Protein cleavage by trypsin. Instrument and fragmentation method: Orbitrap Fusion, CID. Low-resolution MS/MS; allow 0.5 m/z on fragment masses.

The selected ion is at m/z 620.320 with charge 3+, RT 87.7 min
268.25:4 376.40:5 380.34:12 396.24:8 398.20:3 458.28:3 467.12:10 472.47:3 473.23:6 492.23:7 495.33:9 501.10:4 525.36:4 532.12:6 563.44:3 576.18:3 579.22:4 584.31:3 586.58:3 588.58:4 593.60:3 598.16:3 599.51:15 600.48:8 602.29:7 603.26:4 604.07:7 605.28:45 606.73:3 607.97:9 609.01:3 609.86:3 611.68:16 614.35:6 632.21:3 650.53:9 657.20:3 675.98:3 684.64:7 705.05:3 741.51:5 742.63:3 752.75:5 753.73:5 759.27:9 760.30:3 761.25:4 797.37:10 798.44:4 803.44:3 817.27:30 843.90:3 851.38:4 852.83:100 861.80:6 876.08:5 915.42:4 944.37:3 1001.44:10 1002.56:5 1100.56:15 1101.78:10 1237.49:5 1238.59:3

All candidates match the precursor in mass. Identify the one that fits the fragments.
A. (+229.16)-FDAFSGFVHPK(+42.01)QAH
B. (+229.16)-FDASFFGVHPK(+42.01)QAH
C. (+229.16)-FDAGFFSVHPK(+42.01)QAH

B, that is, (+229.16)-FDASFFGVHPK(+42.01)QAH.

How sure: 99%
Identified fragments: {"380.34": "y6^2", "458.28": "y8^2", "492.23": "b2", "495.33": "y13^3", "525.36": "y4", "605.28": "y10^2", "759.27": "y6", "760.30": "y6 iso1", "797.37": "b5", "798.44": "b5 iso1", "817.27": "b12^2", "852.83": "b13^2", "915.42": "y8", "944.37": "b6", "1001.44": "b7", "1002.56": "b7 iso1", "1100.56": "b8", "1237.49": "b9", "1238.59": "b9 iso1"}